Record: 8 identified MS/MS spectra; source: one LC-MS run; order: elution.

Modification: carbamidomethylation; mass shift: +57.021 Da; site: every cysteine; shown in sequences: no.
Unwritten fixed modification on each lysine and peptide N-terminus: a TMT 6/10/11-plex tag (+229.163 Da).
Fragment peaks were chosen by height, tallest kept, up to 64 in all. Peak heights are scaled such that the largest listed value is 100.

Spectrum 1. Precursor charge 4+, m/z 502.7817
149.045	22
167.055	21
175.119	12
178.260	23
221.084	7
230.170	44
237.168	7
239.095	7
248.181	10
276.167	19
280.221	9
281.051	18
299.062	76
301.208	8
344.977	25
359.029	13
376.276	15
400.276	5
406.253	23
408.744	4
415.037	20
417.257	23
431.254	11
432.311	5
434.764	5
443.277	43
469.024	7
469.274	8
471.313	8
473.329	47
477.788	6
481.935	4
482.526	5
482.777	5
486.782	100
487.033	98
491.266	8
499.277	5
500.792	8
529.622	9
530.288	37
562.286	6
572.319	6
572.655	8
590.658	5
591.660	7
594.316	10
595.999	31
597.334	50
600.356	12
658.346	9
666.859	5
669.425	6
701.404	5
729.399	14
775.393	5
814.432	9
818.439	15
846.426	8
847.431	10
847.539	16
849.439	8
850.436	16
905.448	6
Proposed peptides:
1) KCNM(+15.99)DQAGRPK: 90%
Peak labels: {"230.170": "whole tag", "237.168": "y2(2+)", "376.276": "y1", "431.254": "b3(2+)", "434.764": "y6-NH3(2+)", "443.277": "y6(2+)", "473.329": "y2", "486.782": "parent-CH4SO(4+)", "487.033": "parent-CH4SO(4+)+i", "500.792": "y7(2+)", "562.286": "b5(2+)", "669.425": "y4-NH3"}

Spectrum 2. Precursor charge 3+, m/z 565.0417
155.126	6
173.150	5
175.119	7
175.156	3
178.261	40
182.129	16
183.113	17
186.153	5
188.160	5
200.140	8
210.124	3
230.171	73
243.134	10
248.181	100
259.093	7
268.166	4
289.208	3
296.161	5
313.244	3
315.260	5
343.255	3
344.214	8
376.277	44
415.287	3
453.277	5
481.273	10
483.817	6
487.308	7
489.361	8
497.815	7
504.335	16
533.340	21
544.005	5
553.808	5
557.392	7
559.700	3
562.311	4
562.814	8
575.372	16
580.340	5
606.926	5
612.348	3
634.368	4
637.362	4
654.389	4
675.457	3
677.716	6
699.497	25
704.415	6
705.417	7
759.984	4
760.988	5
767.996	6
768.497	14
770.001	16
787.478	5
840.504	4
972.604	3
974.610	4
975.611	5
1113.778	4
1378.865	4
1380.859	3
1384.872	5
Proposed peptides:
1) NHVGKPLLK: 99%
Peak labels: {"230.171": "whole tag", "344.214": "b1", "376.277": "y1", "453.277": "a2", "481.273": "b2", "489.361": "y2", "497.815": "b5(2+)", "557.392": "y6(2+)", "580.340": "b3", "606.926": "y7(2+)", "637.362": "b4", "675.457": "y8(2+)", "699.497": "y4", "1113.778": "y6"}

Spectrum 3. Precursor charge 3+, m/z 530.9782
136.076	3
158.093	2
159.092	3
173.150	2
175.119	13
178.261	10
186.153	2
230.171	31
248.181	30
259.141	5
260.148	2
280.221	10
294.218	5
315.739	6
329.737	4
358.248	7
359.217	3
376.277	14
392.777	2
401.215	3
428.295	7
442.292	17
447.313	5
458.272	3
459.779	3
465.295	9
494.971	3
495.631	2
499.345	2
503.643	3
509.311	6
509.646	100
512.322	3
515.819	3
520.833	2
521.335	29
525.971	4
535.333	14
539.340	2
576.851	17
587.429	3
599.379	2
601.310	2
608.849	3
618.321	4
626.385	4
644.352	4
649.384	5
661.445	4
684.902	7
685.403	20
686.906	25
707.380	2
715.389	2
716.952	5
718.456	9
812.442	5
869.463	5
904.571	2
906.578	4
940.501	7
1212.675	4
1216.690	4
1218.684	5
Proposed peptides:
1) KAGPAWM(+15.99)VTR: 99%
Peak labels: {"158.093": "y1-NH3", "159.092": "Imm-W", "175.119": "y1", "230.171": "whole tag", "259.141": "y2-NH3", "294.218": "b1(2+)", "329.737": "b2(2+)", "358.248": "b3(2+)", "442.292": "b5(2+)", "458.272": "y4-CH4SO", "509.646": "parent-CH4SO(3+)", "535.333": "b6(2+)", "587.429": "b1", "608.849": "b7(2+)", "644.352": "y5-CH4SO", "649.384": "b8-H2O(2+)", "715.389": "y6-CH4SO", "812.442": "y7-CH4SO", "869.463": "y8-CH4SO", "940.501": "y9-CH4SO", "1216.690": "b7"}

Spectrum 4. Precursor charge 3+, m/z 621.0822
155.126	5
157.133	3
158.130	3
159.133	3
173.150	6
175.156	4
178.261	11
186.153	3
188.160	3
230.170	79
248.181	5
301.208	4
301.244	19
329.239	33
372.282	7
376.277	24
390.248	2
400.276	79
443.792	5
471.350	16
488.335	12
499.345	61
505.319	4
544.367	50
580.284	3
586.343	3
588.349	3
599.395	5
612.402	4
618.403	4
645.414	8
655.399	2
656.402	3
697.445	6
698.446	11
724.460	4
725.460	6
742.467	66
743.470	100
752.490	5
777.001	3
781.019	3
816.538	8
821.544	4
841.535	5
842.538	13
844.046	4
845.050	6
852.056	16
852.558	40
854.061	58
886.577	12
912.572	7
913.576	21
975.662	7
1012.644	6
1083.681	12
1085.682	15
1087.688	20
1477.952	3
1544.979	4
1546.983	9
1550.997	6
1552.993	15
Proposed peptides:
1) ALKDKIEK: 99%
Protein: Endoplasmin (Hsp90b1, G3HQM6); Position in protein: 626-633
Peak labels: {"230.170": "whole tag", "301.208": "b1", "376.277": "y1", "443.792": "b4(2+)", "488.335": "y4(2+)", "505.319": "y2", "618.403": "y3", "781.019": "y7(2+)", "886.577": "b4", "975.662": "y4"}

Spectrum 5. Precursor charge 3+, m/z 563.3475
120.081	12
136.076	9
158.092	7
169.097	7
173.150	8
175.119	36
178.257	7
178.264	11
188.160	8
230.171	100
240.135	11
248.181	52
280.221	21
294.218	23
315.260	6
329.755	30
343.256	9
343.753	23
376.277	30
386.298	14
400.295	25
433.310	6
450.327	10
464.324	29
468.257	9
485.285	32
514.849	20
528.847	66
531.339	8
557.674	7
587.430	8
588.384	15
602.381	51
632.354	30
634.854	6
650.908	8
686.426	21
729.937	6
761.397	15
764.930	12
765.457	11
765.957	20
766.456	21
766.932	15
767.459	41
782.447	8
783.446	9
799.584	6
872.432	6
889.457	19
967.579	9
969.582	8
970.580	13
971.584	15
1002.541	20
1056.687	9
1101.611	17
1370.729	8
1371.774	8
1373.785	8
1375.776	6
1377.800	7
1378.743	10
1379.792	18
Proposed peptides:
1) KVLQEFPAAAR: 99%
Protein: Bifunctional peptidase and (3S)-lysyl hydroxylase JMJD7 (Jmjd7, G3H0Z2); Position in protein: 11-21
Peak labels: {"120.081": "Imm-F", "158.092": "y1-NH3", "169.097": "internal PA", "175.119": "y1", "230.171": "whole tag", "240.135": "internal PAA", "294.218": "b1(2+)", "343.753": "b2(2+)", "400.295": "b3(2+)", "464.324": "b4(2+)", "468.257": "y5-NH3", "485.285": "y5", "528.847": "b5(2+)", "557.674": "parent-NH3(3+)", "587.430": "b1", "602.381": "b6(2+)", "632.354": "y6", "650.908": "b7(2+)", "686.426": "b8(2+)", "761.397": "y7", "799.584": "b3", "872.432": "y8-NH3", "889.457": "y8", "1002.541": "y9", "1056.687": "b5", "1101.611": "y10"}

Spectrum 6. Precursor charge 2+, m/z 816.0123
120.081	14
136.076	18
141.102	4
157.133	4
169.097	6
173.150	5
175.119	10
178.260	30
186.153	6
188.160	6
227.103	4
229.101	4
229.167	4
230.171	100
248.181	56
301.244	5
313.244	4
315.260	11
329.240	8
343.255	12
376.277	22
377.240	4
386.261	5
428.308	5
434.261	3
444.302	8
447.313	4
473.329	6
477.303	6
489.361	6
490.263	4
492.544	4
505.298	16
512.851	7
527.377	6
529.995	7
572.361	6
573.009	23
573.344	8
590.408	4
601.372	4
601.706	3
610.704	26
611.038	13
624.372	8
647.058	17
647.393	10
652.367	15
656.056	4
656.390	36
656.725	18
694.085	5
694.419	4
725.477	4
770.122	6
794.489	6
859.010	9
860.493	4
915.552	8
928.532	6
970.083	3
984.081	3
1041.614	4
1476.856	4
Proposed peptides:
1) ITQLENLTLK: 90%
Peak labels: {"230.171": "whole tag", "315.260": "a1", "343.255": "b1", "376.277": "y1", "444.302": "b2", "489.361": "y2", "572.361": "b3", "590.408": "y3", "928.532": "b6", "1041.614": "b7"}

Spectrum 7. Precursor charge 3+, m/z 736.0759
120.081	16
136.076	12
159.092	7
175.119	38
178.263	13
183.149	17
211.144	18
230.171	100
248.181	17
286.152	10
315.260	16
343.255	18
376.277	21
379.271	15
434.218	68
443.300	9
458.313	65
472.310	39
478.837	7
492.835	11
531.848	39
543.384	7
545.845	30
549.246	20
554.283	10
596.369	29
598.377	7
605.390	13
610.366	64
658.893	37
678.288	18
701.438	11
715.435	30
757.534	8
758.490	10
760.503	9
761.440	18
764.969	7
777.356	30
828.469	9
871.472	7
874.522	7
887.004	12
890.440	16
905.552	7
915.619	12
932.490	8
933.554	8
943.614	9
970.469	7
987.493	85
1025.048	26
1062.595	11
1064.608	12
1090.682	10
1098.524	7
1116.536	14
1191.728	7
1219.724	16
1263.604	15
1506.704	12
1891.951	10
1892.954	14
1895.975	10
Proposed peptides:
1) LKGWFEPLVEDMQR: 99%
Peak labels: {"120.081": "Imm-F", "159.092": "Imm-W", "175.119": "y1", "183.149": "internal PL-CO", "211.144": "internal PL", "230.171": "whole tag", "286.152": "y2-NH3", "315.260": "a1", "343.255": "b1", "379.271": "b3(2+)", "434.218": "y3", "472.310": "b4(2+)", "545.845": "b5(2+)", "549.246": "y4", "554.283": "internal PLVED", "610.366": "b6(2+)", "658.893": "b7(2+)", "678.288": "y5", "715.435": "b8(2+)", "757.534": "b3", "764.969": "b9(2+)", "777.356": "y6", "887.004": "b11(2+)", "890.440": "y7", "915.619": "a4", "932.490": "y13(2+)", "943.614": "b4", "970.469": "y8-NH3", "987.493": "y8", "1090.682": "b5", "1098.524": "y9-H2O", "1116.536": "y9", "1191.728": "a6", "1219.724": "b6", "1263.604": "y10", "1506.704": "y12"}

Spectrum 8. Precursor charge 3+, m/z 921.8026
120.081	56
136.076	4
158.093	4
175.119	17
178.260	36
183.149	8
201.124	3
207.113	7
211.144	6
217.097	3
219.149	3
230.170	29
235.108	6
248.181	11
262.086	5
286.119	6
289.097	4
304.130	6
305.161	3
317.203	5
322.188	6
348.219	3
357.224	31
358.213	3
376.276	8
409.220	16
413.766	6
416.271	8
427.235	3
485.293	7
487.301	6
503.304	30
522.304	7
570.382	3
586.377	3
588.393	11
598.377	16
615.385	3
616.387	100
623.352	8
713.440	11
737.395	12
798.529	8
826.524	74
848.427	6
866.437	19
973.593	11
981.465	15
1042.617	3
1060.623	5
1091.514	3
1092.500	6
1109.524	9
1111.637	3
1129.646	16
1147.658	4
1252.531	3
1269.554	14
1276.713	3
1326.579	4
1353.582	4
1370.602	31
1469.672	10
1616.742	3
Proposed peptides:
1) SVSLPIFSSFVTCQDENTLSFR: 99%
Protein: Ribosomal L1 domain-containing protein 1 (Rsl1d1, G3GWL7); Position in protein: 254-275
Peak labels: {"120.081": "Imm-F", "158.093": "y1-NH3", "175.119": "y1", "183.149": "internal LP-CO", "201.124": "internal SL", "207.113": "internal FS-CO", "211.144": "internal LP", "217.097": "internal FS-H2O", "230.170": "whole tag", "235.108": "internal FS", "262.086": "internal TC", "289.097": "internal CQ", "305.161": "y2-NH3", "317.203": "b1", "322.188": "y2", "358.213": "internal PIF", "409.220": "y3", "416.271": "b2", "485.293": "b3-H2O", "503.304": "b3", "522.304": "y4", "588.393": "a4", "598.377": "b4-H2O", "616.387": "b4", "623.352": "y5", "713.440": "b5", "737.395": "y6", "798.529": "a6", "826.524": "b6", "848.427": "y7-H2O", "866.437": "y7", "973.593": "b7", "981.465": "y8", "1042.617": "b8-H2O", "1060.623": "b8", "1091.514": "y9-H2O", "1092.500": "y9-NH3", "1109.524": "y9", "1129.646": "b9-H2O", "1147.658": "b9", "1252.531": "y10-NH3", "1269.554": "y10", "1276.713": "b10-H2O", "1353.582": "y11-NH3", "1370.602": "y11", "1469.672": "y12", "1616.742": "y13"}

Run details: The material is from Cricetulus griseus. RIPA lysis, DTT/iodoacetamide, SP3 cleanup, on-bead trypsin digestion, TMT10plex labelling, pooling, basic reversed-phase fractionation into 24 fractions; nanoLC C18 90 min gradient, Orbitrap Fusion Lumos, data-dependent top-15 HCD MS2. Sample details: tmt channels: CHO-K1-IgG cells, CHL-YN-IgG cells, lung tissue (triplicates); fraction: 24. The digestion used trypsin. Fragmentation by HCD; spectra measured on Orbitrap Fusion Lumos.